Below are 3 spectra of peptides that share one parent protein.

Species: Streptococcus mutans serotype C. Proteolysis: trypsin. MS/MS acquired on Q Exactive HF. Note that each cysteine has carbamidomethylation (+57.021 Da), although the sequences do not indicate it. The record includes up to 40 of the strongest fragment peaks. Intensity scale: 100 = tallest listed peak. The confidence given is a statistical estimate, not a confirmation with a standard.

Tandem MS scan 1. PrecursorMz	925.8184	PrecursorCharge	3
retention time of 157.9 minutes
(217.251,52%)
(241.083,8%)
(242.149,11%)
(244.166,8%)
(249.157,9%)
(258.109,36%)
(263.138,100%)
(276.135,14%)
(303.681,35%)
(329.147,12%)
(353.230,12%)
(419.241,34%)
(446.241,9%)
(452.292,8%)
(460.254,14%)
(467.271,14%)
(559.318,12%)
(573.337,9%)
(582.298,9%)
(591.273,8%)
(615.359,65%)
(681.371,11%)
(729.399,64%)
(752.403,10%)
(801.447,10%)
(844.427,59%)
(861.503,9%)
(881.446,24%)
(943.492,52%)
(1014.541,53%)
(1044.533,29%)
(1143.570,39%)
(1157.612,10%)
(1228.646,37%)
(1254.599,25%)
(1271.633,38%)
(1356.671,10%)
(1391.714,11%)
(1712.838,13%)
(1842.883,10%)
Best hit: AVAGFLLENEIAYIQEAVDNPVRPF 99%
Fragment assignments: b3 242.149, internal-QE 258.109, y2 263.138, internal-AGF 276.135, internal-QEA 329.147, internal-PVR 353.230, y3 419.241, b5 446.241, internal-NPVR 467.271, b6 559.318, y5 615.359, y6 729.399, b8 801.447, y7 844.427, y8 943.492, y9 1014.541, b10 1044.533, y10 1143.570, b11 1157.612, b12 1228.646, y11-17 1254.599, y11 1271.633, b13 1391.714

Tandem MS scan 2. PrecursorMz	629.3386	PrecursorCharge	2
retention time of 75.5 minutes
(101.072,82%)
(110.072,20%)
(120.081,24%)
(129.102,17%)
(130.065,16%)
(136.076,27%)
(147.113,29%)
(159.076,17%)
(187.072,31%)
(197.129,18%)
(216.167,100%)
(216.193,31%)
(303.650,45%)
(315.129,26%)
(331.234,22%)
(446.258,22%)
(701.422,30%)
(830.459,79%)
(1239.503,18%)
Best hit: GEQLEAAIN[+0.9840]ALK 98%
Fragment assignments: immonium Q 101.072, y1-18 129.102, y1 147.113, a2 159.076, b2 187.072, b3 315.129, y3 331.234, y4 446.258, y7 701.422, y8 830.459

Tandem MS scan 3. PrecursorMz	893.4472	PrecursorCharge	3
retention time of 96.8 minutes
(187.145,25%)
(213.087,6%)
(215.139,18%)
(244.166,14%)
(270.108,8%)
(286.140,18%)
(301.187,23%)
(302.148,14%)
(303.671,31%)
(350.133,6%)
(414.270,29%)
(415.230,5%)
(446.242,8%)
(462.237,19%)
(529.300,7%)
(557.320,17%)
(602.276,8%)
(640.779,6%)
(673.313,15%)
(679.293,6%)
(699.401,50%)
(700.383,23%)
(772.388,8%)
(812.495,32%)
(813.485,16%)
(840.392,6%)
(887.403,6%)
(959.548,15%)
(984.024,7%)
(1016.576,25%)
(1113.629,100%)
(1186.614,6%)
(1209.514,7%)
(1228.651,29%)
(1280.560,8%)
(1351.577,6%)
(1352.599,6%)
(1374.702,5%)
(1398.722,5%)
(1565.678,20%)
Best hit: ADYTEVKDTEGAAVDPGFLGLDIGPK 99%
Fragment assignments: internal-DP 213.087, y2 244.166, internal-DPG 270.108, internal-AVD 286.140, y3 301.187, internal-PGF 302.148, b3 350.133, y4 414.270, internal-PGFL 415.230, y5 529.300, y11^2+ 557.320, b12^2+ 640.779, b6 679.293, y7 699.401, y8 812.495, y9 959.548, y10 1016.576, y11 1113.629, b11 1209.514, y12 1228.651, b12 1280.560, b13 1351.577, b15 1565.678

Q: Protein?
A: Phosphoglycerate kinase (pgk, Q8DVV2).

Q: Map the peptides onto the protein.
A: GEQLEAAINALK (97-108), AVAGFLLENEIAYIQEAVDNPVRPF (172-196), ADYTEVKDTEGAAVDPGFLGLDIGPK (277-302).

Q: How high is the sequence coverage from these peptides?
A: They cover 63 of 398 residues (16%).